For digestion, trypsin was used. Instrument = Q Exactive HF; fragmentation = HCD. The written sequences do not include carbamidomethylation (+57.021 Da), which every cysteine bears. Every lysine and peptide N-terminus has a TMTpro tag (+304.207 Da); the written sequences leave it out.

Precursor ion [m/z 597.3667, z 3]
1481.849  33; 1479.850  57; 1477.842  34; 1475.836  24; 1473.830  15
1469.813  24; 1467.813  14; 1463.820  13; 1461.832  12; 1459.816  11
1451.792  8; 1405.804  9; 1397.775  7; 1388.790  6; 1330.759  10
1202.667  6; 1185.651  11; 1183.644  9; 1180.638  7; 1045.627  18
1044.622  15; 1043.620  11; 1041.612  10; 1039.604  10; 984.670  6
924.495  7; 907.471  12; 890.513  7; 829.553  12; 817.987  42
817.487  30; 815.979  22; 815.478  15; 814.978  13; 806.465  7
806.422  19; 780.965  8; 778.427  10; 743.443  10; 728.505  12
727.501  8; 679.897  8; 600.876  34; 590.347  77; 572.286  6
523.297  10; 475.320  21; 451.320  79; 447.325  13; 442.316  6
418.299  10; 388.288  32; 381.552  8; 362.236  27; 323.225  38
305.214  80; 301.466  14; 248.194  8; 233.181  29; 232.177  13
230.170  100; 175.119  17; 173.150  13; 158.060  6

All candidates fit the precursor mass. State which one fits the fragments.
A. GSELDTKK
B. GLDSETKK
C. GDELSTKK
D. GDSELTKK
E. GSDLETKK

Answer: B (GLDSETKK).

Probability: 0.99
Annotated peaks: 305.214 whole tag, 362.236 b1, 442.316 y2^2, 447.325 a2, 451.320 y1, 475.320 b2, 590.347 b3, 600.876 y5^2, 778.427 a5, 806.422 b5, 907.471 b6, 984.670 y3